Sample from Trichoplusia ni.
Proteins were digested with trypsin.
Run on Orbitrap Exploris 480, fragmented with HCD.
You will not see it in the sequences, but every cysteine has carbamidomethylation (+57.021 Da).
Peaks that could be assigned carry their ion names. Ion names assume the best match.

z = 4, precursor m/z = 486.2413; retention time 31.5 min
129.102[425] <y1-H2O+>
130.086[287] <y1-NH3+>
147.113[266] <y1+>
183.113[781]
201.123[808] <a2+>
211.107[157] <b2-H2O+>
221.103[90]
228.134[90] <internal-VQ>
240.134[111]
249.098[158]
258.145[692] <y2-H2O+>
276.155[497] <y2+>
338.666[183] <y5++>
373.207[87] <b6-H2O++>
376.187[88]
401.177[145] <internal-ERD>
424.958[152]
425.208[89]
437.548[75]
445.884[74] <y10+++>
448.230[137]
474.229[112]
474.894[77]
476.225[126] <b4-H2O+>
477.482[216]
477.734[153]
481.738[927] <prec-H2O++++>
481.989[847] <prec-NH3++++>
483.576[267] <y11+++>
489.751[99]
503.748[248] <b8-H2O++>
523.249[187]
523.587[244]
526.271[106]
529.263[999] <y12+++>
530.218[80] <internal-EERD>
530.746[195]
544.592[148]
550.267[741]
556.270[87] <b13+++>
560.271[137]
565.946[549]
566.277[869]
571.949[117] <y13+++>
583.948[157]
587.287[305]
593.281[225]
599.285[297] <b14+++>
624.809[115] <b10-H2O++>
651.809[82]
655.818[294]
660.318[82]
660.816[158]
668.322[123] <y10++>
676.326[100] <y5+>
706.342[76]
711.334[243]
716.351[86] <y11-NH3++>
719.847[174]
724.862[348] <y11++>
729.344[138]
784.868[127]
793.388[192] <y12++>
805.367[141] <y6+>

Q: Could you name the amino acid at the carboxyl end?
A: Lysine [K].

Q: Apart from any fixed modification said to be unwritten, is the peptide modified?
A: None.

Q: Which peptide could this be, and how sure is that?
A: EVQHLRTCIEERDEK [confident, 99%]